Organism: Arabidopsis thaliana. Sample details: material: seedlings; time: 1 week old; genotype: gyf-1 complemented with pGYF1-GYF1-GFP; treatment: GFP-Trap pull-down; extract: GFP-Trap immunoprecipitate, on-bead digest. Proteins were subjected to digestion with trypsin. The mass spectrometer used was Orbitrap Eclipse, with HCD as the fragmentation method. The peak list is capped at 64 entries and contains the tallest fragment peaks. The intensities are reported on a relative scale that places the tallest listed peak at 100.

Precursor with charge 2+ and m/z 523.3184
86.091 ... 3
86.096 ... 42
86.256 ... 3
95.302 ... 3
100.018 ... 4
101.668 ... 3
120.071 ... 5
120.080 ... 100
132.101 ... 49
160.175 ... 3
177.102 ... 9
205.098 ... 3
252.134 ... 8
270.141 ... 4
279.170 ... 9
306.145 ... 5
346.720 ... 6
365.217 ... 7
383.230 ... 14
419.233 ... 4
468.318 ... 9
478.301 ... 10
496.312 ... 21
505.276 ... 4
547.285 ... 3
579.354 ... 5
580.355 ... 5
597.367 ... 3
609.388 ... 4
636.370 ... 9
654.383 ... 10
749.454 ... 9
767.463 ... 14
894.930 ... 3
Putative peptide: IPATIITGFL [firm]
PTMs: none | Calculated mass: 1044.6219 Da | Precursor error: +0.3 ppm | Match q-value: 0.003 | Measured neutral mass: 1044.622 Da | Order not fixed by the main ion series: I1-T4, I6-G8
Fragment ions: 120.080 -> F immonium, 132.101 -> y_1, 86.096 -> L/I immonium, 496.312 -> b_5, 767.463 -> b_8, 383.230 -> b_4, 478.301 -> b_5-18, 749.454 -> b_8-18, 177.102 -> GF-28 internal, 279.170 -> y_2, 468.318 -> a_5, 365.217 -> b_4-18, 306.145 -> TGF internal, 419.233 -> y_4-18, 205.098 -> GF internal